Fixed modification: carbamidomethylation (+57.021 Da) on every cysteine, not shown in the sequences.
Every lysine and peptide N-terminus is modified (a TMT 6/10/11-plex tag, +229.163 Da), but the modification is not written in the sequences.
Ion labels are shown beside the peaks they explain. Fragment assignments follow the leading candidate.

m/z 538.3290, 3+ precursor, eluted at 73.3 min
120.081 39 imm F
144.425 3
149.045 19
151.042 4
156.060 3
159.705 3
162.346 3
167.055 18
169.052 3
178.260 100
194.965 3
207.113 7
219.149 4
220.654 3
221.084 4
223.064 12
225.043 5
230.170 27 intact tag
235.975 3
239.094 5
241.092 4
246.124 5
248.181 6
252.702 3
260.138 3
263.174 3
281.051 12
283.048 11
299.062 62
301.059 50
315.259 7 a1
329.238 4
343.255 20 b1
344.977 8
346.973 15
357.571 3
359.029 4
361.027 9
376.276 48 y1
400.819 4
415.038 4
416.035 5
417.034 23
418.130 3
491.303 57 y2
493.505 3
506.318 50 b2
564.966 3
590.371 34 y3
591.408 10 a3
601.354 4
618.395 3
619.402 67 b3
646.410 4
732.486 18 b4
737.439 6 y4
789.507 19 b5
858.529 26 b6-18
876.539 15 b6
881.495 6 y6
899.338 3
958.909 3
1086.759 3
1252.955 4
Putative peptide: IYIIGSFVDK
Probability: 99%
Modified residues: only the fixed ones; Precursor error: +0.6 ppm; Neutral mass: 1611.965 Da; Order taken from the database: none

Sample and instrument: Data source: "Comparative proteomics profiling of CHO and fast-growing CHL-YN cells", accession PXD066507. Derived from Cricetulus griseus. The protein sample was treated with trypsin for digestion. Which instrument and fragmentation? Orbitrap Fusion Lumos and HCD.